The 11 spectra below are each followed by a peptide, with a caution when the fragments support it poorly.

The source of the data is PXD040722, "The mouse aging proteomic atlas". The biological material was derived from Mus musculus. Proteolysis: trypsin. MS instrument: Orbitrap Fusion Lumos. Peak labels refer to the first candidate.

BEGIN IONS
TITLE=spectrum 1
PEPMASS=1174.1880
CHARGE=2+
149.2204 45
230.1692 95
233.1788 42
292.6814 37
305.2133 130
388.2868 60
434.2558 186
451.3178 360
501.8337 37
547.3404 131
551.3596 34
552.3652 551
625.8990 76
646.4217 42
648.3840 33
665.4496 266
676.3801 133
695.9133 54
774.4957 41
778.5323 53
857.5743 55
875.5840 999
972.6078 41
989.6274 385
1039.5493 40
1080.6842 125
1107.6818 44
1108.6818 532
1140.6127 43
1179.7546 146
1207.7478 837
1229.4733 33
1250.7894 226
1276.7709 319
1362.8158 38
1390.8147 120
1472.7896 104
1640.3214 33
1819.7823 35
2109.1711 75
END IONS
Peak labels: {"451.3178": "y1 +K[+304.2071]", "552.3652": "y2 +T", "665.4496": "y3 +I", "778.5323": "y4 +I", "875.5840": "y5 +P", "989.6274": "y6 +N", "434.2558": "b1 +[+304.2071]-E", "547.3404": "b2 +L", "676.3801": "b3 +E", "1108.6818": "b4 +K[+304.2071]", "1207.7478": "b5 +V", "857.5743": "y5-H2O", "972.6078": "y6-NH3", "648.3840": "a3", "1080.6842": "a4", "1179.7546": "a5", "774.4957": "internal-LEK[+304.2071]V", "305.2133": "whole tag"}
Sequences that fit:
#1 [+304.2071]-ELEK[+304.2071]VC[+45.9877]NPIITK[+304.2071] via the M+2 peak (confidence 80%)
#2 [+304.2071]-ELEK[+304.2071]VC[+45.9877]N[+0.9840]PIITK[+304.2071] via the M+1 peak (confidence 5%)
The 1 Da shift has two readings: isotope or deamidation.

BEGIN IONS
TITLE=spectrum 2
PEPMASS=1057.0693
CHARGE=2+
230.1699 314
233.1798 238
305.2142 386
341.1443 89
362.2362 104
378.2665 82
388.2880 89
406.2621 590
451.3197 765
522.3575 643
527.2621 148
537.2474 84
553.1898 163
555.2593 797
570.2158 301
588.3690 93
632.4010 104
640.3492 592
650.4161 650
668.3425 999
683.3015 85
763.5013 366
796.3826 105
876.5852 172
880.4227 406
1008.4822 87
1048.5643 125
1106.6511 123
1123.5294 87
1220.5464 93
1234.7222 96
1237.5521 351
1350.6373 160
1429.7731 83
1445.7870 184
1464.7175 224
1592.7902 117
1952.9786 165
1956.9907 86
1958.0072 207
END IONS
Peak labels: {"451.3197": "y1 +K[+304.2071]", "522.3575": "y2 +A", "650.4161": "y3 +Q", "763.5013": "y4 +I", "876.5852": "y5 +I", "1445.7870": "y10", "406.2621": "b1 +[+304.2071]-T", "555.2593": "b2 +C[+45.9877]", "668.3425": "b3 +L", "880.4227": "b5 +PD", "1008.4822": "b6 +Q", "1237.5521": "b8 +ND", "1350.6373": "b9 +I", "632.4010": "y3-H2O", "537.2474": "b2-H2O", "378.2665": "a1", "527.2621": "a2", "640.3492": "a3", "1048.5643": "precursor-NH3^2", "341.1443": "internal-PDQ", "570.2158": "internal-PDQND", "683.3015": "internal-PDQNDI", "305.2142": "whole tag"}
Sequences that fit:
#1 [+304.2071]-TC[+45.9877]LPDQNDIIQAK[+304.2071] (confidence 90%)

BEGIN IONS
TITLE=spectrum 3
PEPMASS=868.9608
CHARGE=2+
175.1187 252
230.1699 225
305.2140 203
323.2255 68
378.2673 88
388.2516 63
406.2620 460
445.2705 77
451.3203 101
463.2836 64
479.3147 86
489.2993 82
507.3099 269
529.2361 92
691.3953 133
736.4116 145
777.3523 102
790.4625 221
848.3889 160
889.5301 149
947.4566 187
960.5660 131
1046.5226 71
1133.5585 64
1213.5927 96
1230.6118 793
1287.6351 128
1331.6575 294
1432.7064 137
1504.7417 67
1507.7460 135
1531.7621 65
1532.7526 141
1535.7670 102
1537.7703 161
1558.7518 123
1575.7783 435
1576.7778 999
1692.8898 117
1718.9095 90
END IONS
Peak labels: {"175.1187": "y1 +R", "529.2361": "y5", "777.3523": "y7 +FT", "848.3889": "y8 +A", "947.4566": "y9 +V", "1046.5226": "y10 +V", "1133.5585": "y11 +S", "1230.6118": "y12 +P", "1331.6575": "y13 +T", "406.2620": "b1 +[+304.2071]-T", "507.3099": "b2 +T", "691.3953": "b4 +PS", "790.4625": "b5 +V", "889.5301": "b6 +V", "960.5660": "b7 +A", "1213.5927": "y12-NH3", "489.2993": "b2-H2O", "378.2673": "a1", "479.3147": "a2", "305.2140": "whole tag"}
Sequences that fit:
#1 [+304.2071]-TTPSVVAFTAD[-18.0106]GER (confidence 55%)
#2 [+304.2071]-TTPSVVAFTADGE[-18.0106]R (confidence 35%)
Too few site-determining ions to place the modification firmly.

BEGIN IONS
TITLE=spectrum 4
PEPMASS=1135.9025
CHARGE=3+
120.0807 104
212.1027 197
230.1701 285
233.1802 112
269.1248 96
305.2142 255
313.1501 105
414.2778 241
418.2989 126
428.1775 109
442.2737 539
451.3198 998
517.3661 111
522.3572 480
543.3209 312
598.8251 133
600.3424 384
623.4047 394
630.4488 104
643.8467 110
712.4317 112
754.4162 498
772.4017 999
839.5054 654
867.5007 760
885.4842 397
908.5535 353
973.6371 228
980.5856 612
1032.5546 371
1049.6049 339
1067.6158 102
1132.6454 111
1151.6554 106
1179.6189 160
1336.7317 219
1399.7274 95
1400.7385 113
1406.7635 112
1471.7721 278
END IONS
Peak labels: {"451.3198": "y1 +K[+304.2071]", "522.3572": "y2 +A", "623.4047": "y3 +T", "772.4017": "y4 +C[+45.9877]", "885.4842": "y5 +I", "1032.5546": "y6 +F", "1179.6189": "y7 +F", "442.2737": "b1 +[+304.2071]-H", "543.3209": "b2 +T", "600.3424": "b3 +G", "754.4162": "b5 +PG", "867.5007": "b6 +I", "980.5856": "b7 +L", "1067.6158": "b8 +S", "1399.7274": "b11 +M[+15.9949]AN", "1049.6049": "b8-H2O", "598.8251": "b9-H2O^2", "1406.7635": "b12-CH4SO", "414.2778": "a1", "839.5054": "a6", "212.1027": "internal-PN", "269.1248": "internal-GPN", "313.1501": "internal-PNT", "428.1775": "internal-PNTN[+0.9840]", "120.0807": "immonium F", "305.2142": "whole tag", "1400.7385": "b11 iso1"}
Sequences that fit:
#1 [+304.2071]-HTGPGILSM[+15.9949]ANAGPNTN[+0.9840]GSQFFIC[+45.9877]TAK[+304.2071] (confidence 55%)
#2 [+304.2071]-HTGPGILSM[+15.9949]AN[+0.9840]AGPNTNGSQFFIC[+45.9877]TAK[+304.2071] (confidence 15%)
#3 [+304.2071]-HTGPGILSM[+15.9949]ANAGPN[+0.9840]TNGSQFFIC[+45.9877]TAK[+304.2071] (confidence 15%)
Too few site-determining ions to place the modification firmly.

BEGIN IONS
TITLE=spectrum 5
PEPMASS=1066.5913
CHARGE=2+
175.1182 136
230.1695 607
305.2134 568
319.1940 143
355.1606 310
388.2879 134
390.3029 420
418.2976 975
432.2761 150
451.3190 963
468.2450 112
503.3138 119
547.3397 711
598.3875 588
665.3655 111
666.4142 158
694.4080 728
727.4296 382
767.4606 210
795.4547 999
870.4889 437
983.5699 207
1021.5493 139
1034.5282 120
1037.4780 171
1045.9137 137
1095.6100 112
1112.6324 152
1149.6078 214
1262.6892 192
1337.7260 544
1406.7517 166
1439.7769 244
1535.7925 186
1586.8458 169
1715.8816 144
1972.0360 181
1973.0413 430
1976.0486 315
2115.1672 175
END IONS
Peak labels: {"451.3190": "y1 +K[+304.2071]", "598.3875": "y2 +F", "727.4296": "y3 +E", "870.4889": "y4 +E[+14.0157]", "983.5699": "y5 +I", "1337.7260": "y8 +PEQ", "418.2976": "b1 +[+304.2071]-I", "547.3397": "b2 +E", "694.4080": "b3 +F", "795.4547": "b4 +T", "1021.5493": "b6 +PE", "1149.6078": "b7 +Q", "1262.6892": "b8 +I", "390.3029": "a1", "666.4142": "a3", "767.4606": "a4", "355.1606": "internal-PEQ", "468.2450": "internal-PEQI", "305.2134": "whole tag"}
Sequences that fit:
#1 [+304.2071]-IEFTPEQIE[+14.0157]EFK[+304.2071] (confidence 90%)

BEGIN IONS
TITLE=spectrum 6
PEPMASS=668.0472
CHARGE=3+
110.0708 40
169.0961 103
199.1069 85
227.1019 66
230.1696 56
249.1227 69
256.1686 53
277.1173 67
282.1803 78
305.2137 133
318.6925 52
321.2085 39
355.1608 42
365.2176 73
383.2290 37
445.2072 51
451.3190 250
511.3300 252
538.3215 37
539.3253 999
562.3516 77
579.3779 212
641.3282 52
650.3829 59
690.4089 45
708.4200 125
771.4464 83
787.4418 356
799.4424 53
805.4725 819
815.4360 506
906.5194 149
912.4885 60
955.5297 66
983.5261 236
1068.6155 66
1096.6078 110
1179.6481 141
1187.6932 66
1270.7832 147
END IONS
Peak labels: {"451.3190": "y1 +K[+304.2071]", "579.3779": "y2 +Q", "708.4200": "y3 +E", "805.4725": "y4 +P", "906.5194": "y5 +T", "1187.6932": "y8 +PAL", "539.3253": "b2 +[+304.2071]-PH", "815.4360": "b4 +P[+15.9949]Y", "912.4885": "b5 +P", "983.5261": "b6 +A", "1096.6078": "b7 +L", "562.3516": "y2-NH3", "690.4089": "y3-H2O", "1179.6481": "b8-H2O", "511.3300": "a2", "787.4418": "a4", "955.5297": "a6", "1068.6155": "a7", "169.0961": "internal-PA", "199.1069": "internal-TP", "227.1019": "internal-PE", "249.1227": "internal-P[+15.9949]Y-CO", "277.1173": "internal-P[+15.9949]Y", "282.1803": "internal-PAL", "355.1608": "internal-PEQ", "383.2290": "internal-PALT", "445.2072": "internal-P[+15.9949]YPA", "110.0708": "immonium H", "305.2137": "whole tag"}
Sequences that fit:
#1 [+304.2071]-PHP[+15.9949]YPALTPEQK[+304.2071] (confidence 45%)
#2 [+304.2071]-PHPYP[+15.9949]ALTPEQK[+304.2071] (confidence 15%)
Too few site-determining ions to place the modification firmly.

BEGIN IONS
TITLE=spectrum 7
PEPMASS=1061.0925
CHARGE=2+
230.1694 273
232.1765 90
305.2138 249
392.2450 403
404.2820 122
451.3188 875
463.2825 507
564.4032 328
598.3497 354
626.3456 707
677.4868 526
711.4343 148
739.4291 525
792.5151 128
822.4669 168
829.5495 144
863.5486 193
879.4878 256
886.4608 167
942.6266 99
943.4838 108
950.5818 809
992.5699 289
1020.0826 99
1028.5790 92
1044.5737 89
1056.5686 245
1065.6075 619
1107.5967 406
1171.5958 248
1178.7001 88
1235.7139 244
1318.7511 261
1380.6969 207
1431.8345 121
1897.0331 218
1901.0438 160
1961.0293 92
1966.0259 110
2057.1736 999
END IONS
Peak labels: {"451.3188": "y1 +K[+304.2071]", "564.4032": "y2 +L", "677.4868": "y3 +L", "792.5151": "y4 +D", "863.5486": "y5 +A", "950.5818": "y6 +S", "1065.6075": "y7 +N[+0.9840]", "1178.7001": "y8 +L", "1235.7139": "y9 +G", "392.2450": "b1 +[+304.2071]-S", "463.2825": "b2 +A", "626.3456": "b3 +Y", "739.4291": "b4 +L", "886.4608": "b5 +M[+15.9949]", "943.4838": "b6 +G", "1056.5686": "b7 +L", "1171.5958": "b8 +N[+0.9840]", "1318.7511": "y10-CH4SO", "1431.8345": "y11-CH4SO", "822.4669": "b5-CH4SO", "879.4878": "b6-CH4SO", "992.5699": "b7-CH4SO", "1107.5967": "b8-CH4SO", "1380.6969": "b11-CH4SO", "598.3497": "a3", "711.4343": "a4", "1028.5790": "a7", "305.2138": "whole tag"}
Sequences that fit:
#1 [+304.2071]-SAYLM[+15.9949]GLN[+0.9840]SADLLK[+304.2071] (confidence 99%)

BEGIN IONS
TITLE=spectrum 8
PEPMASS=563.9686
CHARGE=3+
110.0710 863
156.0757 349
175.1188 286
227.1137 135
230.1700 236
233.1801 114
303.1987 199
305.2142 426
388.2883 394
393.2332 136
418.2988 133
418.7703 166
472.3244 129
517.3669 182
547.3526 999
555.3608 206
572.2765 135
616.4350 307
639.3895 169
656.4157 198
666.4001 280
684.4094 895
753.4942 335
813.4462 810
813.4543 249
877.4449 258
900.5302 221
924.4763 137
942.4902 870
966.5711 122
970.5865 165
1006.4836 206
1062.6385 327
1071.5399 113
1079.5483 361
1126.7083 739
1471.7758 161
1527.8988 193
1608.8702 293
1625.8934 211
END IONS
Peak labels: {"175.1188": "y1 +R", "472.3244": "y4 +LAL", "877.4449": "y7 +EEM[+15.9949]", "1006.4836": "y8 +E", "572.2765": "y9^2 +H", "547.3526": "b2 +K[+304.2071]N", "684.4094": "b3 +H", "813.4543": "b4 +E", "942.4902": "b5 +E", "1071.5399": "b6 +E", "555.3608": "y5-CH4SO", "813.4462": "y7-CH4SO", "1079.5483": "y9-CH4SO", "666.4001": "b3-H2O", "656.4157": "a3", "110.0710": "immonium H", "305.2142": "whole tag"}
Sequences that fit:
#1 K[+304.2071]NHEEEM[+15.9949]LALR (confidence 95%)

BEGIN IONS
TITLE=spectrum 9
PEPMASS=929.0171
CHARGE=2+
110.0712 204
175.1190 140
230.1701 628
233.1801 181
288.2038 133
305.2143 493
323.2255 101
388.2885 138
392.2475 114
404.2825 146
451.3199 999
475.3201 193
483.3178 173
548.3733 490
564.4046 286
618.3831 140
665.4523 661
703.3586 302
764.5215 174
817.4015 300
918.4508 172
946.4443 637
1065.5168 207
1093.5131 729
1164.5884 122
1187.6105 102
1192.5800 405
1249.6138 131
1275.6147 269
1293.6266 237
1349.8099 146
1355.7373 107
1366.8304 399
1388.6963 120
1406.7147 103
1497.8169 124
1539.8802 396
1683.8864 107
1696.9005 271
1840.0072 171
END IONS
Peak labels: {"451.3199": "y1 +K[+304.2071]", "564.4046": "y2 +I", "665.4523": "y3 +T", "764.5215": "y4 +V", "703.3586": "b4", "817.4015": "b5 +N", "946.4443": "b6 +E", "1093.5131": "b7 +F", "1192.5800": "b8 +V", "1293.6266": "b9 +T", "1406.7147": "b10 +I", "1275.6147": "b9-H2O", "1388.6963": "b10-H2O", "918.4508": "a6", "1065.5168": "a7", "1164.5884": "a8", "305.2143": "whole tag"}
Sequences that fit:
#1 [+304.2071]-TN[-17.0265]AENEFVTIK[+304.2071] (confidence 70%)

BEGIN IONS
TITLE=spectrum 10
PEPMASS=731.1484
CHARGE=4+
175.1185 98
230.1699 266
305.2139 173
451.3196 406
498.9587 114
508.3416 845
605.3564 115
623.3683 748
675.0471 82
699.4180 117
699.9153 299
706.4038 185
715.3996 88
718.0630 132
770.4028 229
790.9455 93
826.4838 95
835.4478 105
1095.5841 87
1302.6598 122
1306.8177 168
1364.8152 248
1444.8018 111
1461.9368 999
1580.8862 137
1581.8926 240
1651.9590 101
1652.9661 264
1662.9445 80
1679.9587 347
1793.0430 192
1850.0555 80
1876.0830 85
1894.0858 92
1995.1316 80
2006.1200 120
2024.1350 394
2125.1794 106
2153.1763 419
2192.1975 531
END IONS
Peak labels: {"451.3196": "y1 +K[+304.2071]", "508.3416": "y2 +G", "623.3683": "y3 +N[+0.9840]", "770.4028": "y4 +M[+15.9949]", "1364.8152": "b7", "1580.8862": "b9 +ES", "790.9455": "b9^2", "1679.9587": "b10 +V", "1793.0430": "b11 +I", "1894.0858": "b12 +T", "675.0471": "b13^3 +E", "718.0630": "b14^3 +E", "605.3564": "y3-H2O", "706.4038": "y4-CH4SO", "835.4478": "y5-CH4SO", "1662.9445": "b10-NH3", "1876.0830": "b12-H2O", "2006.1200": "b13-NH3", "1651.9590": "a10", "305.2139": "whole tag", "1581.8926": "b9 iso1"}
Sequences that fit:
#1 [+304.2071]-RAEVGK[+304.2071]DESVITEEM[+15.9949]N[+0.9840]GK[+304.2071] (confidence 90%)

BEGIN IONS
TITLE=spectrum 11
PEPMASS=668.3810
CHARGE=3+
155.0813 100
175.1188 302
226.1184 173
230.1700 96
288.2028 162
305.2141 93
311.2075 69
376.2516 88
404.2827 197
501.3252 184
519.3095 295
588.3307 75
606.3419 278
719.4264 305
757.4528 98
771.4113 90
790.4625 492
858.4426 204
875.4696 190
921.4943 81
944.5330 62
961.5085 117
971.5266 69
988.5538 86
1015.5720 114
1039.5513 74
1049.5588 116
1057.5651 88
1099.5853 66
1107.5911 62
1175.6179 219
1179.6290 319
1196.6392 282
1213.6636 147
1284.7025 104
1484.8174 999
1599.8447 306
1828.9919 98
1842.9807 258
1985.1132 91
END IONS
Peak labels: {"175.1188": "y1 +R", "501.3252": "y4 +GLR", "875.4696": "y8", "988.5538": "y9 +I", "1213.6636": "y12 +PGA", "1284.7025": "y13 +A", "1484.8174": "y15 +SL", "1599.8447": "y16 +N[+0.9840]", "404.2827": "b1 +[+304.2071]-V", "519.3095": "b2 +N[+0.9840]", "606.3419": "b3 +S", "719.4264": "b4 +L", "790.4625": "b5 +A", "944.5330": "b7 +PG", "1015.5720": "b8 +A", "1828.9919": "b16", "771.4113": "y7-NH3", "858.4426": "y8-NH3", "971.5266": "y9-NH3", "1099.5853": "y11-NH3", "1196.6392": "y12-NH3", "588.3307": "b3-H2O", "155.0813": "internal-PG", "226.1184": "internal-APG", "305.2141": "whole tag"}
Sequences that fit:
#1 [+304.2071]-VN[+0.9840]SLAPGAISGTEGLRR (confidence 99%)